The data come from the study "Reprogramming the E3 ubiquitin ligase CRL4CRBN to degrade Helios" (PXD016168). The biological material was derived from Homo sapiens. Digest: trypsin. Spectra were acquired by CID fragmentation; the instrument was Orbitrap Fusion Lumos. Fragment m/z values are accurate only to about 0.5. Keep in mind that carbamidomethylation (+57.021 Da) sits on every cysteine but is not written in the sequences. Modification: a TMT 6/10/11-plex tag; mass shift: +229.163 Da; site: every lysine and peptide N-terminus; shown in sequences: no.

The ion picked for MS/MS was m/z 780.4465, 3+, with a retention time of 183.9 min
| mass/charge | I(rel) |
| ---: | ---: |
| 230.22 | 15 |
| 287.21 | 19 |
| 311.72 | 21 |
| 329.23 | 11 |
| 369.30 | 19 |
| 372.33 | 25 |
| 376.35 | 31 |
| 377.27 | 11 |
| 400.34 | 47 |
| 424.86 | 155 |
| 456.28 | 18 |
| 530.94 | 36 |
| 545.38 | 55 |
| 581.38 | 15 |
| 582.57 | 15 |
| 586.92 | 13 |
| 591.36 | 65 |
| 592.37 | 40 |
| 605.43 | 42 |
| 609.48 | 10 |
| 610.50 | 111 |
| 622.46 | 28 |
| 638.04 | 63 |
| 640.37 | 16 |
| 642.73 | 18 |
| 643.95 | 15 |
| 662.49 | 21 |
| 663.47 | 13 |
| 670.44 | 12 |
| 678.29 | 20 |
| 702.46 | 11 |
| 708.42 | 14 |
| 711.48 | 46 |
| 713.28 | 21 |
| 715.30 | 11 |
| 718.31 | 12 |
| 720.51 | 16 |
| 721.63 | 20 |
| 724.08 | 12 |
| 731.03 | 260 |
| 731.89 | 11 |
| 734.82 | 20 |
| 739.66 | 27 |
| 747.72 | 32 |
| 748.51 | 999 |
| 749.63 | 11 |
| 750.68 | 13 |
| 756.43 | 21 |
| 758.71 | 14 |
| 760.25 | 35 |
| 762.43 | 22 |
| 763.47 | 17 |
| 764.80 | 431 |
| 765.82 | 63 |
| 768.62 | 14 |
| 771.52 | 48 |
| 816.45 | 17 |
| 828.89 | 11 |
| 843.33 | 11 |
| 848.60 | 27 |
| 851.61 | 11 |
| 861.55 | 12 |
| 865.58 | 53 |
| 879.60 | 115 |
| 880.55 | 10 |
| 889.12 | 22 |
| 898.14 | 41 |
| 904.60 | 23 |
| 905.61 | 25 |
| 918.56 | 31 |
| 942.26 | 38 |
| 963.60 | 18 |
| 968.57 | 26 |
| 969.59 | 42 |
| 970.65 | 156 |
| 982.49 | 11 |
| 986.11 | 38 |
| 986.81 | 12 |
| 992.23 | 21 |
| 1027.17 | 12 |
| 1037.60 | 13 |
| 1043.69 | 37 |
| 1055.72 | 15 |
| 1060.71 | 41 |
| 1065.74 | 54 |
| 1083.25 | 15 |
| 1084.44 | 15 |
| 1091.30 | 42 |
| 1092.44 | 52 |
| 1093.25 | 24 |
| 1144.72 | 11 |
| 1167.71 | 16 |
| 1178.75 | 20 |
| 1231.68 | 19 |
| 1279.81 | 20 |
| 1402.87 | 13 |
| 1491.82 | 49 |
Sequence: GLPLPGDGEITPDLLPRPPR
Probability: 0.99
Modifications: only the fixed ones | Theoretical neutral mass: 2338.3212 Da | Precursor mass error: -1.5 ppm | Share of listed intensity explained: 44% | Backbone bonds with an ion: 10 of 19 | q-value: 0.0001 | Protein match: Sphingosine kinase 2 (SPHK2, Q9NRA0) | Residues: 163-182 | Observed mass: 2338.318 Da | Order not fixed by the main ion series: G1-L2, P3-L4, P5-G6, G8-E9, P12-D13, P16-R17, P18-R20
Peak assignments:
311.72 y(5) 2+
372.33 a(2)
400.34 b(2)
424.86 y(7) 2+
530.94 y(9) 2+
605.43 y(5)-NH3
610.50 b(4)
622.46 y(5)
638.04 y(11) 2+
731.03 y(13) 2+
764.80 b(6)
765.82 b(6) isotope
848.60 y(7)
865.58 y(16) 2+
879.60 b(7)
880.55 b(7) isotope
918.56 b(8)-H2O
970.65 y(18) 2+
986.11 b(17) 2+
1043.69 y(9)-NH3
1060.71 y(9)
1065.74 b(9)
1178.75 b(10)
1279.81 b(11)
1491.82 b(13)